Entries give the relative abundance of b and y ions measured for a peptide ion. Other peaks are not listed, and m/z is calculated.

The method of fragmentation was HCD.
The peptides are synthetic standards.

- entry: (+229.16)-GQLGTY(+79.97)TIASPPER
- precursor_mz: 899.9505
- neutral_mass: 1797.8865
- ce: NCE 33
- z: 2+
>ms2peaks
    175.119  0.38 y1
    287.192  0.15 b1
    304.162  0.02 y2
    401.214  0.09 y3
    415.250  0.46 b2
    498.267  1.00 y4
    528.334  0.38 b3
    585.299  0.29 y5
    656.336  0.17 y6
    686.403  0.08 b5
    769.420  0.06 y7
    870.468  0.06 y8
    929.433  0.05 b6
    1030.481  0.09 b7
    1113.498  0.04 y9
    1143.565  0.12 b8
    1214.602  0.22 b9
    1271.567  0.28 y11
    1301.634  0.17 b10
    1384.651  0.12 y12
    1624.782  0.09 b13

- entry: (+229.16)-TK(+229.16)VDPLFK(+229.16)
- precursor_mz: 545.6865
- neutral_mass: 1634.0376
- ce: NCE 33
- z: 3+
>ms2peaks
    344.742  0.01 b2^2+
    376.276  0.03 y1
    394.276  0.02 b3^2+
    451.789  1.00 b4^2+
    500.316  0.01 b5^2+
    523.344  0.04 y2
    556.858  0.03 b6^2+
    733.481  0.37 y4
    902.571  0.02 b4

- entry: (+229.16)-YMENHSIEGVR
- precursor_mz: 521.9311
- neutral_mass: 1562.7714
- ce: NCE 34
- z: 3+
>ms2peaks
    175.119  0.22 y1
    274.187  0.01 y2
    331.209  0.26 y3
    393.234  0.10 b1
    399.217  0.21 y7^2+
    452.713  0.41 b5^2+
    456.238  0.11 y8^2+
    460.251  0.36 y4
    496.229  0.38 b6^2+
    520.760  0.01 y9^2+
    524.274  0.14 b2
    552.771  0.03 b7^2+
    573.336  0.59 y5
    586.280  0.03 y10^2+
    617.292  0.06 b8^2+
    645.803  0.08 b9^2+
    653.317  0.35 b3
    660.367  1.00 y6
    695.337  0.03 b10^2+
    767.360  0.74 b4
    797.426  0.06 y7
    904.418  0.01 b5
    911.469  0.01 y8

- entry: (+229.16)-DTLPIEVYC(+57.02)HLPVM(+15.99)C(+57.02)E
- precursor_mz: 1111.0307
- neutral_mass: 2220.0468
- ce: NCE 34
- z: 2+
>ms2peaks
    308.091  0.19 y2
    345.197  0.28 b1
    446.245  0.41 b2
    455.126  0.44 y3
    554.195  0.04 y4
    559.329  1.00 b3
    651.248  0.79 y5
    656.382  0.11 b4
    729.368  0.53 b10^2+
    764.332  0.13 y6
    769.466  0.26 b5
    785.910  0.43 b11^2+
    834.437  0.03 b12^2+
    883.971  0.12 b13^2+
    898.508  0.81 b6
    901.391  0.06 y7
    957.489  0.03 b14^2+
    997.577  0.59 b7
    1061.421  0.03 y8
    1160.640  0.38 b8
    1320.671  0.48 b9
    1457.730  0.33 b10
    1570.814  0.14 b11
    1662.732  0.04 y13

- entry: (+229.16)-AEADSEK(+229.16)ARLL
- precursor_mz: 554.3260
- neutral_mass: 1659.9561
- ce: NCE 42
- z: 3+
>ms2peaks
    132.102  0.08 y1
    245.186  0.11 y2
    301.207  0.22 b1
    401.287  0.02 y3
    415.295  0.17 y5^2+
    430.250  0.43 b2
    472.324  0.09 y4
    479.816  0.03 y6^2+
    501.287  0.33 b3
    523.332  0.92 y7^2+
    580.845  0.03 y8^2+
    595.327  0.42 b7^2+
    616.314  1.00 b4
    630.845  0.27 b8^2+
    680.885  0.14 y10^2+
    703.346  0.15 b5
    832.389  0.12 b6
    1045.657  0.04 y7
    1160.684  0.04 y8

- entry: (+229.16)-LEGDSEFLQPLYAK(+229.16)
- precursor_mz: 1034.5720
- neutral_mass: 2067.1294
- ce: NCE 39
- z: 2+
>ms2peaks
    343.254  0.39 b1
    376.276  0.65 y1
    447.313  0.58 y2
    472.297  0.40 b2
    529.318  0.08 b3
    610.376  0.47 y3
    644.345  0.71 b4
    723.460  0.07 y4
    731.377  0.16 b5
    820.513  1.00 y5
    860.420  0.58 b6
    948.572  0.09 y6
    1007.488  0.53 b7
    1061.656  0.07 y7
    1120.572  0.37 b8
    1208.724  0.04 y8
    1248.631  0.37 b9
    1337.767  0.01 y9
    1345.684  0.01 b10
    1424.799  0.03 y10
    1458.768  0.03 b11
    1621.831  0.01 b12

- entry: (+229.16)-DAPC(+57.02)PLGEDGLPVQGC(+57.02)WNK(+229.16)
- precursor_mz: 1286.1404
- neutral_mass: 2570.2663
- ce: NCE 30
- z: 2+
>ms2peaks
    345.197  0.50 b1
    376.276  0.21 y1
    416.234  0.29 b2
    490.319  0.14 y2
    673.318  0.29 b4
    836.429  0.07 y4
    883.455  0.29 b6
    893.450  0.29 y5
    940.476  0.07 b7
    949.985  0.07 y15^2+
    1021.509  0.21 y6
    1069.519  0.21 b8
    1078.527  0.14 y17^2+
    1114.046  0.14 y18^2+
    1184.546  1.00 b9
    1217.630  0.57 y8
    1354.651  0.29 b11
    1387.735  0.79 y10
    1502.762  0.21 y11
    1550.772  0.14 b13

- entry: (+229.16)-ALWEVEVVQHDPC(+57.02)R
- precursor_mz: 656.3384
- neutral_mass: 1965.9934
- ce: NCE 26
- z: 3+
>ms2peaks
    175.119  0.04 y1
    342.648  0.16 y5^2+
    406.677  0.08 y6^2+
    414.291  0.02 b2
    432.202  0.63 y3
    456.211  0.13 y7^2+
    505.745  0.17 y8^2+
    547.229  0.14 y4
    570.267  0.06 y9^2+
    600.371  0.02 b3
    619.801  0.09 y10^2+
    684.288  0.33 y5
    710.893  0.13 b10^2+
    729.413  0.29 b4
    768.406  1.00 b11^2+
    812.347  0.30 y6
    828.482  0.14 b5
    896.948  0.05 b13^2+
    911.415  0.20 y7
    957.524  0.38 b6
    1010.484  0.06 y8
    1056.593  0.20 b7
    1139.526  0.05 y9
    1155.661  0.10 b8
    1283.720  0.08 b9

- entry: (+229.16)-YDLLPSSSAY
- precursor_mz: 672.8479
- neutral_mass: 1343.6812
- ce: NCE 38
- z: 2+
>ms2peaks
    182.081  0.16 y1
    253.118  0.07 y2
    393.234  0.03 b1
    508.260  0.35 b2
    611.267  0.03 y6
    621.345  0.62 b3
    734.429  1.00 b4
    831.481  0.01 b5
    918.513  0.04 b6
    1005.545  0.01 b7
    1092.578  0.01 b8

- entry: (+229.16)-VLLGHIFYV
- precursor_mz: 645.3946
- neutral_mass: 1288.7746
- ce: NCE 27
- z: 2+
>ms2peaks
    281.150  0.11 y2
    329.239  0.01 b1
    375.247  0.93 b5^2+
    428.218  0.07 y3
    431.789  0.97 b6^2+
    442.323  0.02 b2
    505.323  1.00 b7^2+
    541.302  0.02 y4
    555.407  0.03 b3
    586.855  0.42 b8^2+
    612.428  0.09 b4
    749.487  0.21 b5
    862.571  0.13 b6
    1009.640  0.02 b7

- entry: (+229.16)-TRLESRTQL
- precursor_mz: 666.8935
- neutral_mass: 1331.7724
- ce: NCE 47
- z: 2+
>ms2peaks
    132.102  0.34 y1
    260.160  0.17 y2
    331.218  0.51 b1
    365.226  0.47 b4^2+
    408.742  0.17 b5^2+
    486.793  0.30 b6^2+
    487.319  0.74 b2
    517.309  0.19 y4
    537.317  0.57 b7^2+
    601.346  0.32 b8^2+
    604.341  1.00 y5
    729.446  0.53 b4
    733.384  0.58 y6
    816.478  0.45 b5
    846.468  0.40 y7

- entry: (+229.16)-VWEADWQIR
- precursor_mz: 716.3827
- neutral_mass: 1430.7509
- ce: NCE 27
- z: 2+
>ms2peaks
    175.119  0.23 y1
    288.203  0.03 y2
    329.239  0.45 b1
    416.262  0.02 y3
    515.318  0.07 b2
    602.341  1.00 y4
    644.361  0.12 b3
    717.368  0.40 y5
    788.405  0.10 y6
    830.425  0.63 b5
    917.448  0.03 y7
    1016.504  0.03 b6
    1103.527  0.16 y8
    1144.562  0.05 b7
    1257.646  0.04 b8

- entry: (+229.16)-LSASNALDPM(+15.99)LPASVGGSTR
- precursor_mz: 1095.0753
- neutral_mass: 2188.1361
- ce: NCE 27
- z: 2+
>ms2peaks
    175.119  0.03 y1
    343.254  0.09 b1
    430.286  0.04 b2
    477.242  0.04 y5
    501.323  0.04 b3
    576.310  0.01 y6
    588.355  0.03 b4
    663.342  0.01 y7
    702.398  0.04 b5
    773.435  0.06 b6
    831.432  0.12 y9
    886.520  0.09 b7
    944.516  0.01 y10
    1001.547  1.00 b8
    1188.604  0.58 y12
    1303.631  0.03 y13
    1358.719  0.03 b11